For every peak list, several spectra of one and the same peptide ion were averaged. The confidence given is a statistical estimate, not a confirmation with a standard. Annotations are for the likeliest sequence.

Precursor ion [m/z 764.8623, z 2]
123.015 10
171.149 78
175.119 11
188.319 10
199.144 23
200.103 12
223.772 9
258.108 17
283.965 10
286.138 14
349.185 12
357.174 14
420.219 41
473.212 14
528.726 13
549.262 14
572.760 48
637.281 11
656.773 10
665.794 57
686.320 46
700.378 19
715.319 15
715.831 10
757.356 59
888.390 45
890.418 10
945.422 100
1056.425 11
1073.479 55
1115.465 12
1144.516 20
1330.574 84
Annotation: a(2)+ (171.149), y(1)+ (175.119), b(2)+ (199.144), int AQ (200.103), int GEA (258.108), int VGE (286.138), y(3)+ (349.185), int VGEA (357.174), y(4)+ (420.219), y(9)++ (473.212), y(10)-NH3++ (528.726), y(5)+ (549.262), y(11)++ (572.760), y(12)++ (637.281), y(13)++ (665.794), y(6)+ (686.320), y(14)++ (715.319), y(14)++ 13C (715.831), y(7)+ (757.356), y(8)+ (888.390), y(9)+ (945.422), y(10)+ (1073.479), y(11)+ (1144.516), y(13)+ (1330.574)
Peptide: VVGEAQGMAHEASSR, 99%
Organism: Escherichia coli
Order not shown by the fragments: none

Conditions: organism=Escherichia coli. These are HCD spectra.